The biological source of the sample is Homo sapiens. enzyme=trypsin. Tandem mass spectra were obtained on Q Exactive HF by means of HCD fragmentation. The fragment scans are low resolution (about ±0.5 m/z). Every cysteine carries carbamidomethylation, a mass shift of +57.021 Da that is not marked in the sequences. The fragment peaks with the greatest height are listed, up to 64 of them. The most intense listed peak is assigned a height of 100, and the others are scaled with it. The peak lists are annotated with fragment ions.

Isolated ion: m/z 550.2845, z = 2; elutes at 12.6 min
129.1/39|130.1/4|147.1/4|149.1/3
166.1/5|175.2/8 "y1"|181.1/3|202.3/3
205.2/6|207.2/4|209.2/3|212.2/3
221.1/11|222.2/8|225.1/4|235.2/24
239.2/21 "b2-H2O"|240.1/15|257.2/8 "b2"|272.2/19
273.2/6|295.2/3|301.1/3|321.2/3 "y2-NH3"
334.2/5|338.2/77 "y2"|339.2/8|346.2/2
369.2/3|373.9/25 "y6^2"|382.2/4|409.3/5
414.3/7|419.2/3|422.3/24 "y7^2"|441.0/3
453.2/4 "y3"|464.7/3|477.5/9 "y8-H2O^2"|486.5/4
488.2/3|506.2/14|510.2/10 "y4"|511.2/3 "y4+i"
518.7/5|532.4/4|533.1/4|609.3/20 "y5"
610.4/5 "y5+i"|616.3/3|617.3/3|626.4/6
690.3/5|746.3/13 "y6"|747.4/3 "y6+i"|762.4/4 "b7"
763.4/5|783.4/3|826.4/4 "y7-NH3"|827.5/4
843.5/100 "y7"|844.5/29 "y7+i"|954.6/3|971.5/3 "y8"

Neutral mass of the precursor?
Computed: 1098.554 Da. Method: (m/z − 1.00728) × 2.

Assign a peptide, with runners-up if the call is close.
1. KQPHVGDYR (prob. 99%)

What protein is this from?
Proteasome activator complex subunit 1 (PSME1, Q06323), residues 190 to 198.